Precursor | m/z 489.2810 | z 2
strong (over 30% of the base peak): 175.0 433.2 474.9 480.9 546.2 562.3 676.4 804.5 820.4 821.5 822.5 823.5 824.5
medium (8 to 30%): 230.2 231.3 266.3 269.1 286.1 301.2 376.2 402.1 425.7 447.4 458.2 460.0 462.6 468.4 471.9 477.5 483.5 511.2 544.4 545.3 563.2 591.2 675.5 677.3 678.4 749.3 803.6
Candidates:
- [TMT6plex]-ASSSIQR, toss-up
- [TMT6plex]-ASSSLQR, toss-up
The sequence fits with Ile and with Leu.
Neutral mass: 976.547 Da
Ion assignments (first sequence):
175.0 y1
301.2 b1
562.3 b4
675.5 b5
803.6 b6
286.1 y2-NH3
544.4 b4-H2O
447.4 a3
563.2 b4 isotope

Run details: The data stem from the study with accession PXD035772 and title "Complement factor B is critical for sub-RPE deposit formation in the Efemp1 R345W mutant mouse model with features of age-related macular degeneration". Sample organism: Mus musculus. The study tests whether alternative complement pathway factor B (Cfb) is needed for sub-RPE deposit formation in Efemp1 R345W knock-in mice, a model with features of age-related macular degeneration. Eye proteomes from aged mice of different genotypes were compared by TMT11 multiplexed quantitative proteomics. All runs are fractions of one pooled labelled sample. Digestion was done with trypsin. The mass spectrometer used was Orbitrap Fusion Lumos, with CID as the fragmentation method. The fragment scans are low resolution (about ±0.5 m/z).